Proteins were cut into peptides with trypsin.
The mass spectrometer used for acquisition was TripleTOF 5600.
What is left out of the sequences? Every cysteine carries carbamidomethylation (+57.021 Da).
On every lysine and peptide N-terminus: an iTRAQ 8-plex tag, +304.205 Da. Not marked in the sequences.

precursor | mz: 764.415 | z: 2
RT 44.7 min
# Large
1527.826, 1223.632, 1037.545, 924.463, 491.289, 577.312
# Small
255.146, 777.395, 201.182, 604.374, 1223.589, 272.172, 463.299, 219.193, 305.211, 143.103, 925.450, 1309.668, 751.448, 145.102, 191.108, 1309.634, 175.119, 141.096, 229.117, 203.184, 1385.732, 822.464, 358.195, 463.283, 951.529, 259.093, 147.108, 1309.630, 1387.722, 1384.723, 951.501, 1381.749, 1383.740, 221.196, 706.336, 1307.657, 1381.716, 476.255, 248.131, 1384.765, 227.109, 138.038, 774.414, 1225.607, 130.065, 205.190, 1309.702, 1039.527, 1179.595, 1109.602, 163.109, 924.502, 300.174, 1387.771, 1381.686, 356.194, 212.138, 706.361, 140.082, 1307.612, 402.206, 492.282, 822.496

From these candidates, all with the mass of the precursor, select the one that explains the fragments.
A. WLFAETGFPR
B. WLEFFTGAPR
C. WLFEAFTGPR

WLFAETGFPR (A).

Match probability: 99%
Peaks accounted for:
y1 175.119
y2 272.172
y4 476.255
y5 577.312
y6 706.361
y7 777.395
y8 924.463
y9 1037.545
b1 491.289
b2 604.374
b3 751.448
b4 822.496
b5 951.529
b7 1109.602
y2-NH3 255.146
a1 463.299
p 1527.826